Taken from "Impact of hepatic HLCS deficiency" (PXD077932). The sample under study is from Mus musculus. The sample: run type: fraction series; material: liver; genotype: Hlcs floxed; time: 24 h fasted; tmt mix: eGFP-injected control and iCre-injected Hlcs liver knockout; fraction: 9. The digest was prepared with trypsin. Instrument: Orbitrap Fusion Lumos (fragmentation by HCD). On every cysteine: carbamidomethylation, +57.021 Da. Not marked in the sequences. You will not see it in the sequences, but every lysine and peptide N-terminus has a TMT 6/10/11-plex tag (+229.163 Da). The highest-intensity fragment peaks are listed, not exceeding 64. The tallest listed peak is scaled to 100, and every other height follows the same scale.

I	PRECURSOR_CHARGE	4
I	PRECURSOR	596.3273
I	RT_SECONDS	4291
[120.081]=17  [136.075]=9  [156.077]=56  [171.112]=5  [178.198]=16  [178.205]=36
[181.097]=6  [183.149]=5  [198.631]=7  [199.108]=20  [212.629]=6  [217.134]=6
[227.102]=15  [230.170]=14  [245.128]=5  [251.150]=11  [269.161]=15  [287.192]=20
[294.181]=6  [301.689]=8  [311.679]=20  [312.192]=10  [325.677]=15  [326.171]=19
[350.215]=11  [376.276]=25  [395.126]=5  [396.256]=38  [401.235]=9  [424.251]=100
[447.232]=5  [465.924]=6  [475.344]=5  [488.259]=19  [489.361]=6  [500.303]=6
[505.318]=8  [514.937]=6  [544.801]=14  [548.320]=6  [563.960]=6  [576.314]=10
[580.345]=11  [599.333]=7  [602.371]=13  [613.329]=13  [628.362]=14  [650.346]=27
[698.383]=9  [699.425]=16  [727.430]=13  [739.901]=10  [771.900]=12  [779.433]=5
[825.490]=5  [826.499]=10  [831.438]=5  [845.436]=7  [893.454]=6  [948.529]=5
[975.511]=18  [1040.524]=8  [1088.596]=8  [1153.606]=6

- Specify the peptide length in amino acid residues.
  19 amino acid residues.

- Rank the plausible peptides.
  GHPEPLDLHLGM[+15.9949]FLPTLLH
Certainty: 0.99

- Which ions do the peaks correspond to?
  b2 = 424.251, y1 = 156.077, a2 = 396.256, b4 = 650.346, b1 = 287.192, int(PT) = 199.108, b7(2+) = 488.259, int(PLD) = 326.171, b7 = 975.511, F immonium = 120.081, y2 = 269.161, int(PE) = 227.102, b4(2+) = 325.677, b8(2+) = 544.801, tag ion = 230.170, b9(2+) = 613.329, b12(2+) = 771.900, y5 = 580.345, y2-H2O = 251.150, int(LPT) = 312.192, int(PLDLH) = 576.314, b11(2+) = 698.383, b8 = 1088.596, b13(2+) = 845.436, b2(2+) = 212.629, int(LPT-H2O) = 294.181, b11(3+) = 465.924, int(PT-H2O) = 181.097, b13(3+) = 563.960, b12(3+) = 514.937, int(LG) = 171.112

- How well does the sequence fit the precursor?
  The calculated m/z is 596.3265, so the error is +1.4 ppm.

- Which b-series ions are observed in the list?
  b1, b2, b4, b7, b8, b9, b11, b12 and b13.